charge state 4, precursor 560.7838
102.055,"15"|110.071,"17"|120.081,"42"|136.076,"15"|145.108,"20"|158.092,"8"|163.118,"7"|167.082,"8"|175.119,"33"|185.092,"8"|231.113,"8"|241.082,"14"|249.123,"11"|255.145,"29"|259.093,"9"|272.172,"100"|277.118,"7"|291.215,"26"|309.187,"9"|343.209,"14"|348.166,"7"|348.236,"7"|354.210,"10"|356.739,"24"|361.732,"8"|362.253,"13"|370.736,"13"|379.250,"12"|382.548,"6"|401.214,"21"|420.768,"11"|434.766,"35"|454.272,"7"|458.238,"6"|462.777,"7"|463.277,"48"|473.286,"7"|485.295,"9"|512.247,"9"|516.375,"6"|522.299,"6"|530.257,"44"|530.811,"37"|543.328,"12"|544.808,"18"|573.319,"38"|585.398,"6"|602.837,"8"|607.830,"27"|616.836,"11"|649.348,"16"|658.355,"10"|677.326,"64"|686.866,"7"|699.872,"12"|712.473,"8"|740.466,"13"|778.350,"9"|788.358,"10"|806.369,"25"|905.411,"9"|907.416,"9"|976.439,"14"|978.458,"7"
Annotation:
175.119: y1 +R
272.172: y2 +P
401.214: y3 +E
530.257: y4 +E
677.326: y5 +F
806.369: y6 +E
907.416: y7 +T
516.375: b2 +(+144.10)-K(+144.10)V
740.466: b4 +SH
370.736: b4(2+)
434.766: b5(2+) +Q
463.277: b6(2+) +G
309.187: b6(3+)
544.808: b7(2+) +Y
573.319: b8(2+) +G
382.548: b8(3+)
616.836: b9(2+) +S
158.092: y1-NH3
255.145: y2-NH3
512.247: y4-H2O
788.358: y6-H2O
585.398: b3-H2O
361.732: b4-H2O(2+)
454.272: b6-H2O(2+)
607.830: b9-H2O(2+)
658.355: b10-H2O(2+)
712.473: a4
241.082: int. EE-H2O
249.123: int. EF-CO
259.093: int. EE
277.118: int. EF
102.055: imm. E
110.071: imm. H
120.081: imm. F
136.076: imm. Y
145.108: intact tag
Sequence: (+144.10)-K(+144.10)VSHQGYGSTTEFEEPR (confidence 99%)
Mods: an iTRAQ 4-plex tag on the N-terminus and an iTRAQ 4-plex tag on K1
Error: -2.3 ppm
Matched intensity: 71%
Backbone bonds with an ion: 14 of 16
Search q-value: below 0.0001
Protein: Alpha-2-macroglobulin receptor-associated protein (Lrpap1, P55302)
Residues: 243-259
Organism: Mus musculus
Neutral mass: 2239.106 Da
Order taken from the database: K1-V2, S3-H4

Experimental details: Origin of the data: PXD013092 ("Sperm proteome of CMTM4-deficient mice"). The specimen is from Mus musculus. Experimental condition: material: sperm; itraq mix: Cmtm4 knockout and wild type. Peptides were generated by digestion with trypsin. What were the spectra measured on? Q Exactive.